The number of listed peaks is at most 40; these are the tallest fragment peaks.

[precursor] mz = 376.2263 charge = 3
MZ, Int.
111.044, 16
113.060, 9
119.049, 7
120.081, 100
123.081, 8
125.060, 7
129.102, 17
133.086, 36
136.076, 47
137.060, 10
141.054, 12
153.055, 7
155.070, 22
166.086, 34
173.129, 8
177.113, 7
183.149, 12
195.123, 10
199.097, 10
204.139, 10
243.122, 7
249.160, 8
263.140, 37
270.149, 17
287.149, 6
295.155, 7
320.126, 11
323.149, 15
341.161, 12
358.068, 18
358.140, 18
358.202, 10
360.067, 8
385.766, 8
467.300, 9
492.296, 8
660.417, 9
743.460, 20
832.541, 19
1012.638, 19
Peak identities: imm. F (120.081), imm. Y (136.076), y1 (166.086), b6-H2O (743.460), b5 (660.417), a2 (249.160)
Putative peptide: YLRVKTVTF, 90%
Mods: none | Monoisotopic mass: 1125.6546 Da | Precursor mass error: +2.2 ppm | Source protein: Cytosolic 10-formyltetrahydrofolate dehydrogenase (ALDH1L1, O75891) | Measured neutral mass: 1125.657 Da | Order not shown by the fragments: Y1-K5, T6-T8

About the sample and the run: The biological material was derived from Homo sapiens. Sample conditions: material: primary tumor tissue (colon); clinical group: colorectal signet ring cell carcinoma; extract: HLA class I peptides (W6/32 immunoprecipitation). No protease was used to prepare these peptides. The peptides were measured on Orbitrap Ascend.